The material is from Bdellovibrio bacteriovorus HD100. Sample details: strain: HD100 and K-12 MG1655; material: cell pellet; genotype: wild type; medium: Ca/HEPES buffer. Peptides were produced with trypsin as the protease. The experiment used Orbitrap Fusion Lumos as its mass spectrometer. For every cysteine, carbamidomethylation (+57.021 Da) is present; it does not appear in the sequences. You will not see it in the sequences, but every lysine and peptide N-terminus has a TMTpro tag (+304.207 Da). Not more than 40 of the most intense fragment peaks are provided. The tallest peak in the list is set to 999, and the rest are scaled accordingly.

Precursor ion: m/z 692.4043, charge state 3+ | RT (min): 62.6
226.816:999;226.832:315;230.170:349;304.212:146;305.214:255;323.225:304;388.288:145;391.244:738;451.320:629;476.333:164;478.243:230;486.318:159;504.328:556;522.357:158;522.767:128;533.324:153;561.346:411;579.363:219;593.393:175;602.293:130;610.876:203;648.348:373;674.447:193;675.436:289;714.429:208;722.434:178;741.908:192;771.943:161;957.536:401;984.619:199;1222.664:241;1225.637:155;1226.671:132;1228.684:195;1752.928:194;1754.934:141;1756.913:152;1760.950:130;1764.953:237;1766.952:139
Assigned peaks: y1 +K (451.320); y2 +A (522.357); y3 +A (593.393); y4 +E (722.434); y7^2 +SWK (714.429); y8^2 +D (771.943); b2 +LD (533.324); b3 +D (648.348); b7^2 (741.908); whole tag (305.214)
Proposed sequence: LDDSWKEAAK
Assignment confidence: almost certain
Mods: only the fixed ones
Formula: C75[13C]21H154N16[15N]6O27
Calculated mass: 2074.1880 Da
Error: +1.5 ppm
Explained intensity: 24%
Taxon: Bdellovibrio bacteriovorus
Order not fixed by the main ion series: L1-D2, S4-K6